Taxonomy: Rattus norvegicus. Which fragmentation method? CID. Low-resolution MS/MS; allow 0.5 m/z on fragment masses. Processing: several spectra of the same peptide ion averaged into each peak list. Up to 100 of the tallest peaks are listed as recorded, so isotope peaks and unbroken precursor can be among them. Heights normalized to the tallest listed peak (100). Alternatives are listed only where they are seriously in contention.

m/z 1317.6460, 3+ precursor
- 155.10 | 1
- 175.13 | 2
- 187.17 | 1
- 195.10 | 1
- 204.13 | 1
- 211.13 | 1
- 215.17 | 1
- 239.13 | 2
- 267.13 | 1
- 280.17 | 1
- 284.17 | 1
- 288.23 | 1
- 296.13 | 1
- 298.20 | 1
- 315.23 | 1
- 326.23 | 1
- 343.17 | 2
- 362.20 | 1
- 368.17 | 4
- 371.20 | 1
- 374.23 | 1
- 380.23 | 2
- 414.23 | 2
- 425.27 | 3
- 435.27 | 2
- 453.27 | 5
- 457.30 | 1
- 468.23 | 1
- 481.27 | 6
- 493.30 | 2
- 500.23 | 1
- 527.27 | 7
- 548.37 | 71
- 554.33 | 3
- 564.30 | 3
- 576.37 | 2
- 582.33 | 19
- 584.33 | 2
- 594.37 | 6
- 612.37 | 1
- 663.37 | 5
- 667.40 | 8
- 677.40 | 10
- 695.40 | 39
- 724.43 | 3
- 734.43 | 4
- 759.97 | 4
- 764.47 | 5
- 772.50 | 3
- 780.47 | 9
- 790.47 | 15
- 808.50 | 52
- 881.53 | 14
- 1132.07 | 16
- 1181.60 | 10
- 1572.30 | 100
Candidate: TITHELLPSINDIAAVGPESFYATNDHYFADPYLR 90%
Formula: C181H264N44O56
Monoisotopic mass: 3949.9163 Da
Explained intensity: 86%
Bond coverage: 13 of 34
Source protein: Serum paraoxonase/arylesterase 1 (Pon1, P55159)
Protein positions: 158-192
Protein's organism: Rattus norvegicus
Order not shown by the fragments: T1-I2, T3-H4, P8-I13, A15-V16, G17-D26, H27-Y28, P32-R35
Annotation: b2 (215.17); a4 (425.27); b4 (453.27); y4 (548.37); a5 (554.33); b5-H2O (564.30); b5 (582.33); y5 (663.37); a6 (667.40); b6-H2O (677.40); b6 (695.40); b13++ (724.43); y6 (734.43); b14++ (759.97); a7 (780.47); b7-H2O (790.47); b7 (808.50); y7 (881.53); y19++ (1132.07); y9 (1181.60); y28++ (1572.30)